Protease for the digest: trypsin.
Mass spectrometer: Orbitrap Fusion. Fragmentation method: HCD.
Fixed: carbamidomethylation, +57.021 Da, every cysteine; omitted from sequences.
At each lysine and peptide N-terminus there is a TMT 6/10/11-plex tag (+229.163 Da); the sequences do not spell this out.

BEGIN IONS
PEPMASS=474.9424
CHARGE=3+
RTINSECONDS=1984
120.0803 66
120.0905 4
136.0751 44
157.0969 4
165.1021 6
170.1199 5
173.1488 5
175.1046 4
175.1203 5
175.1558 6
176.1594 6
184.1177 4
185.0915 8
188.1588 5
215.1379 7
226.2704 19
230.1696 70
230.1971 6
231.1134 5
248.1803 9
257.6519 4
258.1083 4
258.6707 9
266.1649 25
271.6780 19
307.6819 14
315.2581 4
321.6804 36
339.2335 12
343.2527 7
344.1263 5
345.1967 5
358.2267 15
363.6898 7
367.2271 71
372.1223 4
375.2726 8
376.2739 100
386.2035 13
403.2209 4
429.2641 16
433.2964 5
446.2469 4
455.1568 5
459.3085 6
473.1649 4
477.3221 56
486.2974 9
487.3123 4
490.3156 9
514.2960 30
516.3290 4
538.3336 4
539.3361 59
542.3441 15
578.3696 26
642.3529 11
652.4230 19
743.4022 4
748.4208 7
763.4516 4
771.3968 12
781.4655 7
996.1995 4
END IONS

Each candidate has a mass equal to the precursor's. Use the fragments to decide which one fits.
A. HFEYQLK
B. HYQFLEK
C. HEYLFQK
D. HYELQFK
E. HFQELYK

The answer is HFQELYK, option E.

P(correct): 99%
Peaks accounted for:
376.2739,y1+
539.3361,y2+
652.4230,y3+
781.4655,y4+
367.2271,b1+
184.1177,b1++
514.2960,b2+
257.6519,b2++
642.3529,b3+
321.6804,b3++
771.3968,b4+
386.2035,b4++
763.4516,y4-H2O+
339.2335,a1+
486.2974,a2+
743.4022,a4+
258.1083,QE internal
120.0803,F immonium
136.0751,Y immonium
230.1696,intact tag